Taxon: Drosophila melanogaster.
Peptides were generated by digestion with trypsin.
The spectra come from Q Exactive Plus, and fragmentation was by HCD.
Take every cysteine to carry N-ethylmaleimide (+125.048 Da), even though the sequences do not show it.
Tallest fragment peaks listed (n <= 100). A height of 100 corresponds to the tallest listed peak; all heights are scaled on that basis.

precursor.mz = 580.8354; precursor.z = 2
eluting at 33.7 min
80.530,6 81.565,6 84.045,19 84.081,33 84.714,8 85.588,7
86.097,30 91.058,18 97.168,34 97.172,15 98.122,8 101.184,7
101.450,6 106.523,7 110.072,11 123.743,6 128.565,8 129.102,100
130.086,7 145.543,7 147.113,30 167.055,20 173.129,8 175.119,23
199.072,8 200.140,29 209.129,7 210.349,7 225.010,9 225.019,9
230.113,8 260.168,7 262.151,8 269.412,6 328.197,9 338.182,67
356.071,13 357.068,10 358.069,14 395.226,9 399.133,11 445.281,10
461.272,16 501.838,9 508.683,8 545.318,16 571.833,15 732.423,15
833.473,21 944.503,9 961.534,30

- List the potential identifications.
  AKQTGTLGSGIK
Confidence in the match: secure

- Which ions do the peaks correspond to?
  imm Q-NH3 84.045; imm K-NH3 84.081; imm L/I 86.097; y1-H2O 129.102; y1-NH3 130.086; y1 147.113; b2 200.140; b3 328.197; y5 461.272; y11^2 545.318; parent-H2O^2 571.833; y8 732.423; y9 833.473; y10-NH3 944.503; y10 961.534

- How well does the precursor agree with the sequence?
  Against the calculated m/z of 580.8353, the error is +0.1 ppm.

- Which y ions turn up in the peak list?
  y1, y5, y8, y9, y10 and y11.

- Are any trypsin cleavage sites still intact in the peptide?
  1 altogether: after K2.

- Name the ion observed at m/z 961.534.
  m/z 961.534 is labelled y10, which refers to the last 10 residues (QTGTLGSGIK), charge 1+.